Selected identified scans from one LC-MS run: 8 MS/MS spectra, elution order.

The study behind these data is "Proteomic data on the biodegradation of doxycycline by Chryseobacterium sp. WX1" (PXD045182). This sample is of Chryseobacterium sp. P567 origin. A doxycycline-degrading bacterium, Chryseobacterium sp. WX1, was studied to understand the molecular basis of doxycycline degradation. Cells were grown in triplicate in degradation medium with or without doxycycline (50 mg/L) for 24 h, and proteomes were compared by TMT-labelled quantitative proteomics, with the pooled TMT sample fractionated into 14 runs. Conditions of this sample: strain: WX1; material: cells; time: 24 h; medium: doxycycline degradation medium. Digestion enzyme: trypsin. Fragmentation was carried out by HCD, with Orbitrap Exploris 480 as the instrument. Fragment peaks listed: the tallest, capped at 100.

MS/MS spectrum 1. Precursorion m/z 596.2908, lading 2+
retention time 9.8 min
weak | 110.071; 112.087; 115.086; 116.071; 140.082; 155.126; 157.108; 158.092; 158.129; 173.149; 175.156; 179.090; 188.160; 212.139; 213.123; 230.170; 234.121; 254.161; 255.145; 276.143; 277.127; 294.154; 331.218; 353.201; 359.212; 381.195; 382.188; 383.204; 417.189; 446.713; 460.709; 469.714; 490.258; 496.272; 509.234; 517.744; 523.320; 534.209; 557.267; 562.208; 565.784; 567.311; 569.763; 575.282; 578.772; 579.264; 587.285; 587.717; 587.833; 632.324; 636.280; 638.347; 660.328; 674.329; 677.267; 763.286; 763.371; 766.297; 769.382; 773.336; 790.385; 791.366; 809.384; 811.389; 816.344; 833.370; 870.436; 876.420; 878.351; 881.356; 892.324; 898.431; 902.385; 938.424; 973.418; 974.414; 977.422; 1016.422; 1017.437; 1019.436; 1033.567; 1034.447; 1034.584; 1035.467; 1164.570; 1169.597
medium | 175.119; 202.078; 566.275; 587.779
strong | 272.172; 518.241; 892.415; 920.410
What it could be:
- (+229.16)-EHAAMEPR and a sodium ion in place of a proton (+21.982 Da), position not fixed by the fragments (strong)
What each peak is: H immonium at 110.071, R-NH3 immonium at 112.087, y1-H2O at 157.108, y1-NH3 at 158.092, y1 at 175.119, tag ion at 230.170, y2-H2O at 254.161, y2-NH3 at 255.145, y2 at 272.172, a1 at 331.218, b1 at 359.212, y7++ at 417.189, b6++ at 460.709, b2 at 496.272, b7++ at 509.234, b3 at 567.311, precursor-H2O++ at 587.285, precursor-NH3++ at 587.779, b4 at 638.347, b5 at 769.382, y7-NH3 at 816.344, y7 at 833.370, a6 at 892.415, b6 at 920.410

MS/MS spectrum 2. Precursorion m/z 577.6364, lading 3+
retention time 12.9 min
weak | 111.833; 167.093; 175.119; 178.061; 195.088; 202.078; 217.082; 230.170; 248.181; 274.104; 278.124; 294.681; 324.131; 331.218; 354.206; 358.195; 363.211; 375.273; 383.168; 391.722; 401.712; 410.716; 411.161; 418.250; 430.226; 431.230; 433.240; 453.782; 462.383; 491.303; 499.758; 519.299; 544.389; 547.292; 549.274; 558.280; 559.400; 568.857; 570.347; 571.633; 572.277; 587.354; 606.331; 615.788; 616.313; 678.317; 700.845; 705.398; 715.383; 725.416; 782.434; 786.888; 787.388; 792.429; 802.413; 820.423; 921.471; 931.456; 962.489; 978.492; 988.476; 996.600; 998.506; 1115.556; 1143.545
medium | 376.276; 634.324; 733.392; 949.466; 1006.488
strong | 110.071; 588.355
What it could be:
- (+229.16)-TSESVSEGHPDK(+229.16) (very strong)
What each peak is: H immonium at 110.071, int(GH-CO) at 167.093, int(GH) at 195.088, int(SE) at 217.082, tag ion at 230.170, int(SEG) at 274.104, y3++ at 294.681, int(EGH) at 324.131, b1 at 331.218, y4-H2O++ at 354.206, y4++ at 363.211, y1 at 376.276, y5++ at 391.722, int(SEGH) at 411.161, b2 at 418.250, y2 at 491.303, y7++ at 499.758, a3 at 519.299, b3 at 547.292, y3-H2O at 570.347, precursor-H2O+++ at 571.633, b9++ at 572.277, y3 at 588.355, a4 at 606.331, b4-H2O at 616.313, b4 at 634.324, b11++ at 678.317, y11++ at 700.845, a5 at 705.398, b5-H2O at 715.383, y4 at 725.416, b5 at 733.392, y5 at 782.434, a6 at 792.429, b6-H2O at 802.413, b6 at 820.423, a7 at 921.471, b7-H2O at 931.456, b7 at 949.466, a8 at 978.492, b8-H2O at 988.476, y7 at 998.506, b8 at 1006.488, a9 at 1115.556, b9 at 1143.545

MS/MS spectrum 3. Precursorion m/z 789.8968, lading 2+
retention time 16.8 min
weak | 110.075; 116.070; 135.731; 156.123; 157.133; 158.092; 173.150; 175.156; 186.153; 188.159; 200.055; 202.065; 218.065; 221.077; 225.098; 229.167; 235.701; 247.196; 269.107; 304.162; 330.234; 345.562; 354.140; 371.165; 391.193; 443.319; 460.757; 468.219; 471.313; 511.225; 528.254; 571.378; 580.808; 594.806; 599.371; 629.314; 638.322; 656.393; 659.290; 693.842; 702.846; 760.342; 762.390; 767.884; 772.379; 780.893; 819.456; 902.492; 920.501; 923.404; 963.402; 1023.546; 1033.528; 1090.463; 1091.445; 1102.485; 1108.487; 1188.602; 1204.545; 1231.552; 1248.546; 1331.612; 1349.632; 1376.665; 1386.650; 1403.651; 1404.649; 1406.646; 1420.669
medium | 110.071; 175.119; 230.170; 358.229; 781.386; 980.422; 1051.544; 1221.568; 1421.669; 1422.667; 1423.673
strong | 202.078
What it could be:
- (+229.16)-QLQGYTMHSER (very strong)
What each peak is: H immonium at 110.071, y1-NH3 at 158.092, y1 at 175.119, int(HS) at 225.098, tag ion at 230.170, int(MH) at 269.107, y2 at 304.162, a1 at 330.234, int(HSE) at 354.140, b1 at 358.229, y3 at 391.193, a2 at 443.319, b2 at 471.313, y4-NH3 at 511.225, y4 at 528.254, a3 at 571.378, b8++ at 594.806, b3 at 599.371, b9-H2O++ at 629.314, b9++ at 638.322, b4 at 656.393, y5 at 659.290, b10-H2O++ at 693.842, b10++ at 702.846, y6 at 760.342, precursor-H2O++ at 780.893, precursor-NH3++ at 781.386, b5 at 819.456, b6-H2O at 902.492, b6 at 920.501, y7 at 923.404, y8-NH3 at 963.402, y8 at 980.422, a7 at 1023.546, b7-H2O at 1033.528, b7 at 1051.544, y9 at 1108.487, b8 at 1188.602, y10-NH3 at 1204.545, y10 at 1221.568

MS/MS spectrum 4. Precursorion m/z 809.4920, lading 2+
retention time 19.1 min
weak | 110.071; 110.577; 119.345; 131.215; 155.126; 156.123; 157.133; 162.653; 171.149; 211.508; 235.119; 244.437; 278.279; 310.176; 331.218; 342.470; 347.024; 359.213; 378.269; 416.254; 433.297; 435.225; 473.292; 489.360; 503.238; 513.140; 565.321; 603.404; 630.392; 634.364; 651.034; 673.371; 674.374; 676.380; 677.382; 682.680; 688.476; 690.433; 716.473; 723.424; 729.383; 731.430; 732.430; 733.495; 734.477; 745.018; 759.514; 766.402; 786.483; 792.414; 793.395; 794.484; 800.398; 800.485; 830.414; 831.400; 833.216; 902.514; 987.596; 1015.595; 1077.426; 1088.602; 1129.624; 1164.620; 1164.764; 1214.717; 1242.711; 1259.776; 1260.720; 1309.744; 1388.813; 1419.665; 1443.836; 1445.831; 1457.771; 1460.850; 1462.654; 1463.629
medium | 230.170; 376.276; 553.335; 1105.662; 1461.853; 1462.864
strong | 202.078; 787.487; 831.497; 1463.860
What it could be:
- (+229.16)-EK(+229.16)DPSNLK(+229.16) (very strong)
What each peak is: tag ion at 230.170, a1 at 331.218, b1 at 359.213, y1 at 376.276, y2 at 489.360, b6++ at 565.321, y3 at 603.404, y7++ at 630.392, a2 at 688.476, y4 at 690.433, b2 at 716.473, y5 at 787.487, precursor-H2O++ at 800.485, b3 at 831.497, y6 at 902.514, b5 at 1015.595, b6 at 1129.624, a7 at 1214.717, b7 at 1242.711, y7 at 1259.776

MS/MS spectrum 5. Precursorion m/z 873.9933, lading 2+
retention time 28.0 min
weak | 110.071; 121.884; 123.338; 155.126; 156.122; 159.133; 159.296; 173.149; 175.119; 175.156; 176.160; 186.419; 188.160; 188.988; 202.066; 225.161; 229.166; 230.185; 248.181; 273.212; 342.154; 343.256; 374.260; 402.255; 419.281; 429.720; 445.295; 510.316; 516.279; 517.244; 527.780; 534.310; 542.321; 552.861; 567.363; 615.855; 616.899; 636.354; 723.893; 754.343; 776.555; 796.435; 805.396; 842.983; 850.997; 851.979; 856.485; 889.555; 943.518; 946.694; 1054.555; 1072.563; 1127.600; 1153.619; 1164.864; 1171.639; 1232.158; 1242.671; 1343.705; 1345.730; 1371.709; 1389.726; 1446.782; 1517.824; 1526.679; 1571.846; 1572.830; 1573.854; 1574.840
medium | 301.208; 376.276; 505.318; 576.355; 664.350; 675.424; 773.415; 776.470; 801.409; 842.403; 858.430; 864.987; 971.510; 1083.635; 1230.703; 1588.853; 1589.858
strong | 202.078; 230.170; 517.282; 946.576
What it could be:
- (+229.16)-ATDFHGITVAEK(+229.16) (very strong)
What each peak is: H immonium at 110.071, tag ion at 230.170, a1 at 273.212, b1 at 301.208, int(FHG) at 342.154, a2 at 374.260, y1 at 376.276, b2 at 402.255, b6++ at 429.720, y2 at 505.318, b3 at 517.282, b8-H2O++ at 527.780, y8++ at 542.321, y3 at 576.355, y9++ at 615.855, a4 at 636.354, b4 at 664.350, y4 at 675.424, y11++ at 723.893, a5 at 773.415, y5 at 776.470, b5 at 801.409, b6 at 858.430, precursor-H2O++ at 864.987, y6 at 889.555, a7 at 943.518, y7 at 946.576, b7 at 971.510, b8-H2O at 1054.555, b8 at 1072.563, y8 at 1083.635, b9-H2O at 1153.619, b9 at 1171.639, y9 at 1230.703, b10 at 1242.671, y10 at 1345.730, b11 at 1371.709, y11 at 1446.782

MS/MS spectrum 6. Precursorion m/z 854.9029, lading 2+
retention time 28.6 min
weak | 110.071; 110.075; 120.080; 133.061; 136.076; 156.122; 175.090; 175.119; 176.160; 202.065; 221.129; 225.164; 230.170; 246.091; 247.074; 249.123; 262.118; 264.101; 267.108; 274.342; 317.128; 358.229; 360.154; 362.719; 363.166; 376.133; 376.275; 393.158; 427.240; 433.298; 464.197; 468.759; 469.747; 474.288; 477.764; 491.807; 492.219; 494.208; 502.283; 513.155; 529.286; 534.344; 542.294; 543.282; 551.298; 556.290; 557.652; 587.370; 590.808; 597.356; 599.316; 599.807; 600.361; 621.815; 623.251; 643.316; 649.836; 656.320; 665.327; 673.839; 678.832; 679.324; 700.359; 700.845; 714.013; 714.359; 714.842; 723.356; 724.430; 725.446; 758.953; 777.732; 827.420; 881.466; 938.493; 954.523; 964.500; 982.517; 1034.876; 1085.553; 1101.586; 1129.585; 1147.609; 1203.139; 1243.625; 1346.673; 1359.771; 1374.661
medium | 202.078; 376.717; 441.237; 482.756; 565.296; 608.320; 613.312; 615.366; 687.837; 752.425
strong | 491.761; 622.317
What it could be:
- (+229.16)-QGSLHETFNMAMN (very strong)
What each peak is: H immonium at 110.071, F immonium at 120.080, y1 at 133.061, int(TF-CO) at 221.129, tag ion at 230.170, y2-H2O at 246.091, y2-NH3 at 247.074, int(TF) at 249.123, int(FN) at 262.118, y2 at 264.101, int(HE) at 267.108, y3-H2O at 317.128, b1 at 358.229, int(TFN) at 363.166, int(FNM) at 393.158, b6++ at 441.237, int(FNMA) at 464.197, a3 at 474.288, b7-H2O++ at 482.756, b7++ at 491.761, int(TFNM) at 494.208, b3 at 502.283, b8-H2O++ at 556.290, b8++ at 565.296, a4 at 587.370, b4-H2O at 597.356, b9-H2O++ at 613.312, b4 at 615.366, b9++ at 622.317, b10-H2O++ at 678.832, b10-NH3++ at 679.324, b10++ at 687.837, b11-NH3++ at 714.842, b11++ at 723.356, a5 at 724.430, b5 at 752.425, b6 at 881.466, a7 at 954.523, b7-H2O at 964.500, b7 at 982.517, a8 at 1101.586, b8 at 1129.585, b9 at 1243.625, a10 at 1346.673, b10 at 1374.661

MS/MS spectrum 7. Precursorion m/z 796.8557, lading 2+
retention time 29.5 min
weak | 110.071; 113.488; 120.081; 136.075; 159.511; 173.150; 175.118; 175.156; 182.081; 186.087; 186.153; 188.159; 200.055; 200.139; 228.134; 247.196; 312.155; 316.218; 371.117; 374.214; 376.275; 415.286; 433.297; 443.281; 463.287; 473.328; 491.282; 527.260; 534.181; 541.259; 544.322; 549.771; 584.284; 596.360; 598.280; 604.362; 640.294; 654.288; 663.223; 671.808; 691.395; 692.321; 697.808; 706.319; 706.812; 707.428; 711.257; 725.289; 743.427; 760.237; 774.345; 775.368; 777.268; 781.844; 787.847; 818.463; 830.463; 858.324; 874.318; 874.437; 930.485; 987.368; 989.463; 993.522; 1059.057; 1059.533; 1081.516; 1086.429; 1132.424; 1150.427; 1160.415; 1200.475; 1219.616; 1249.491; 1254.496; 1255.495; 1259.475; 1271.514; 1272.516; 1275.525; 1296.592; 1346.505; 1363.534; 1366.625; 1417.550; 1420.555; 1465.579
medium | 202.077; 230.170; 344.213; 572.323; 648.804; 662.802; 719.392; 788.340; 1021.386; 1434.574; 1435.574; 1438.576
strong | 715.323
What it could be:
- (+229.16)-NVEFPNENESY with a sodium ion in place of a proton (+21.982 Da); the site is not settled (strong)
What each peak is: F immonium at 120.081, Y immonium at 136.075, y1 at 182.081, tag ion at 230.170, a1 at 316.218, b1 at 344.213, a2 at 415.286, b2 at 443.281, y4 at 534.181, b3 at 572.323, y5 at 663.223, a4 at 691.395, b4 at 719.392, y6-NH3 at 760.237, y6 at 777.268, precursor-H2O++ at 787.847, precursor-NH3++ at 788.340, y7 at 874.318, b6 at 930.485, y8 at 1021.386, b7 at 1059.533, y9-H2O at 1132.424, y9 at 1150.427, y10 at 1249.491

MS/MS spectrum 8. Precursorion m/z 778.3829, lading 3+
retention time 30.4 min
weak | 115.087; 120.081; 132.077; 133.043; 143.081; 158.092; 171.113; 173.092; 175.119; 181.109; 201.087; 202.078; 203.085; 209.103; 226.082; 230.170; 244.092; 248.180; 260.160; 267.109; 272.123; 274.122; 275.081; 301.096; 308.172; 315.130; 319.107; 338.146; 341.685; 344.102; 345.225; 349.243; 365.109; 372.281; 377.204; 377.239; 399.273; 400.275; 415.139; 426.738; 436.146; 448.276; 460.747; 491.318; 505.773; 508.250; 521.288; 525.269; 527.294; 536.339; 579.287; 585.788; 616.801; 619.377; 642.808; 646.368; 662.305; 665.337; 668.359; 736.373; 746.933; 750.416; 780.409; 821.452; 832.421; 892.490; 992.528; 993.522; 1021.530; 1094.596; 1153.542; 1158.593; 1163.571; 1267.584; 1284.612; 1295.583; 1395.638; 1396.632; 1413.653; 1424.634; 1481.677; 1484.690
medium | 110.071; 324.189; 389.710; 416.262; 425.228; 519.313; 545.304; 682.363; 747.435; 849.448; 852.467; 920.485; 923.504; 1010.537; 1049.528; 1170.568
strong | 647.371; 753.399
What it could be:
- (+229.16)-FAAQMAAENC(+57.02)SAVAHEAGLR (very strong)
What each peak is: H immonium at 110.071, int(AA-CO) at 115.087, F immonium at 120.081, C(cam) immonium at 133.043, int(AA) at 143.081, y1-NH3 at 158.092, int(AV) at 171.113, int(AE-CO) at 173.092, y1 at 175.119, int(AH-CO) at 181.109, int(AE) at 201.087, int(MA) at 203.085, int(AH) at 209.103, int(EN-H2O) at 226.082, tag ion at 230.170, int(EN) at 244.092, int(HE) at 267.109, int(AAE) at 272.123, int(MAA) at 274.122, int(NC(+57.02)) at 275.081, int(C(+57.02)SA-H2O) at 301.096, int(VAH) at 308.172, int(AEN) at 315.130, int(C(+57.02)SA) at 319.107, int(AHE) at 338.146, y6++ at 341.685, y3 at 345.225, a1 at 349.243, y7++ at 377.204, b1 at 377.239, y4 at 416.262, y8++ at 426.738, b2 at 448.276, a3 at 491.318, y10++ at 505.773, b3 at 519.313, y5-H2O at 527.294, y5 at 545.304, y11++ at 585.788, a4 at 619.377, y12++ at 642.808, b4 at 647.371, y6-NH3 at 665.337, y6 at 682.363, y7-NH3 at 736.373, y7 at 753.399, a6 at 821.452, b6-NH3 at 832.421, b6 at 849.448, y8 at 852.467, a7 at 892.490, b7 at 920.485, y9 at 923.504, y10-H2O at 992.528, y10 at 1010.537, a8 at 1021.530, b8 at 1049.528, y11-NH3 at 1153.542, b9 at 1163.571, y11 at 1170.568, y12-NH3 at 1267.584, y12 at 1284.612, y13-H2O at 1395.638, y13-NH3 at 1396.632, y13 at 1413.653, b12 at 1481.677, y14 at 1484.690